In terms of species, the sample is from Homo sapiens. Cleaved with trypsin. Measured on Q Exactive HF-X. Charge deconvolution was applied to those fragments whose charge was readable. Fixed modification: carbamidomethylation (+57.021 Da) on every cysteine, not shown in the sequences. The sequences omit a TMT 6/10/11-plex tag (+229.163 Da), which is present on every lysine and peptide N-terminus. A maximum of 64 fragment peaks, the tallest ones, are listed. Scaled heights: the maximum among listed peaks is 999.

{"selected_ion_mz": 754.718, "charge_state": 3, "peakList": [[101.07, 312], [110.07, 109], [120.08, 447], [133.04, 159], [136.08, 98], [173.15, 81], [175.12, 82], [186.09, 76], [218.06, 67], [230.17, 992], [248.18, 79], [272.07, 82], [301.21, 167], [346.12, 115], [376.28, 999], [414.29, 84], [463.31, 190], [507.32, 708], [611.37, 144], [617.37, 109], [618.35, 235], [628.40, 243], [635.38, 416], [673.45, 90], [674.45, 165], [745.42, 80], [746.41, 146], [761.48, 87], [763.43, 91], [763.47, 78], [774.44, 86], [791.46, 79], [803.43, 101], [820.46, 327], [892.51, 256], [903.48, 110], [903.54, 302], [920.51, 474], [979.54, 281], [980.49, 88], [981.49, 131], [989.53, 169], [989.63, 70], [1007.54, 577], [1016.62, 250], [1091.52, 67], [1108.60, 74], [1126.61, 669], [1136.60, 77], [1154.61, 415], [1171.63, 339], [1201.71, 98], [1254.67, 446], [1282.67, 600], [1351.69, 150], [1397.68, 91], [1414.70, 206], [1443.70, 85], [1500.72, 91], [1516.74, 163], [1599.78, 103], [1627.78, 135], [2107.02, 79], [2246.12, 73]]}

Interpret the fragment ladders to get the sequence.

A neutral mass of 2261.132 Da follows from the precursor at m/z 754.718 with charge 3+.

y series, C-terminal residue first, counted from water plus a proton (19.018):
y1 376.28: +357.26 = K(+229.16)
y2 507.32: +131.04 = M
y3 635.38: +128.06 = Q
y4 763.43: +128.05 = Q
y5 820.46: +57.03 = G
y6 980.49: +160.03 = C(+57.02)
Intact peptide (MH+) less the final y ion: 1281.65 = an unread stretch

With a proton (1.007) as the starting point, the b ladder from the N-terminus reads:
b 628.40: +627.39 = an unread stretch
b 791.46: +163.06 = Y
b 920.51: +129.05 = E
b 1007.54: +87.03 = S
b 1154.61: +147.07 = F
b 1282.67: +128.06 = Q
b 1627.78: +345.11 = an unread stretch
Interval from the last b ion to the full peptide (MH+ less H2O): 616.35 = an unread stretch

Result: (627.39 Da)YESFQCGQQMK, incomplete where a mass is shown.

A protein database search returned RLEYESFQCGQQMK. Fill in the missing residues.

627.39 = (+229.16)-RLE (calculated 627.391)
The whole peptide comes to 2261.134 Da, against 2261.132 measured.

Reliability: 99%
Fragment annotation: imm(Q) 101.07, imm(F) 120.08, imm(C(cam)) 133.04, imm(Y) 136.08, internal GQ 186.09, internal CG 218.06, intact tag 230.17, internal QCG 346.12, y1 376.28, y2 507.32, b3-NH3 611.37, y3-H2O 617.37, y3-NH3 618.35, b3 628.40, y3 635.38, y4-H2O 745.42, y4-NH3 746.41, y4 763.43, a4 763.47, b4-NH3 774.44, b4 791.46, y5-NH3 803.43, y5 820.46, a5 892.51, b5-NH3 903.48, b5 920.51, a6 979.54, y6 980.49, b6-H2O 989.53, b6 1007.54, y7-NH3 1091.52, a7 1126.61, b7-H2O 1136.60, b7 1154.61, a8 1254.67, b8 1282.67, a11 1599.78, b11 1627.78